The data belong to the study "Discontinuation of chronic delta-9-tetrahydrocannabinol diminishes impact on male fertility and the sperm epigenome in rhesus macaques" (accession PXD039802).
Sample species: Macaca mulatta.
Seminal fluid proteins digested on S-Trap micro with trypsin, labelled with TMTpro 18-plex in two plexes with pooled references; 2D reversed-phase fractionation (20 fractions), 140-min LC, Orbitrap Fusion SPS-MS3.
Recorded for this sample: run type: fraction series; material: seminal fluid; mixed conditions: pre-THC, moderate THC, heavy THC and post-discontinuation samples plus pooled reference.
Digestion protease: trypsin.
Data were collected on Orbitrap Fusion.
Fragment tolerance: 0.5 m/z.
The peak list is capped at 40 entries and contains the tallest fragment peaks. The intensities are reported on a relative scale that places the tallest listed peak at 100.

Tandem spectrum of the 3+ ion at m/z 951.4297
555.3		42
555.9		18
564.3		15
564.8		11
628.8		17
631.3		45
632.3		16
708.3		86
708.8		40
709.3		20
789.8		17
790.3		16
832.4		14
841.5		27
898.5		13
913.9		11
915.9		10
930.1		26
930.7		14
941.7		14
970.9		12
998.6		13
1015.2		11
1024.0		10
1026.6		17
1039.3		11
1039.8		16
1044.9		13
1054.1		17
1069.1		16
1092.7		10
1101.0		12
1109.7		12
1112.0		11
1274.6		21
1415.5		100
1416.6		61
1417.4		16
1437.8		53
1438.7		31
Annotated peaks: 632.3 [y4] | 832.4 [y6] | 1415.5 [y12] | 708.3 [y12^2] | 789.8 [y13^2] | 913.9 [y15^2] | 841.5 [b4] | 898.5 [b5] | 1026.6 [b6] | 1274.6 [b8] | 1437.8 [b9] | 1054.1 [y18-H2O^2] | 1109.7 [b7-H2O] | 631.3 [y10^2 or b2] | 1416.6 [y12 isotope] | 1438.7 [b9 isotope]
Leading candidate: (tmtpro)-YYPLGQTFYPGPGC(cam)DSLC(cam)HC(cam)R (fairly high, 90%)
PTMs: a TMTpro tag on the N-terminus, carbamidomethylation on C14, carbamidomethylation on C18 and carbamidomethylation on C20; Molecular formula: C120[13C]7H183N31[15N]2O36S3; Monoisotopic mass: 2851.2841 Da; Share of listed intensity explained: 58%; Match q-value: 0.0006; From protein: VWFD domain-containing protein (F7GIC0); Organism: Macaca mulatta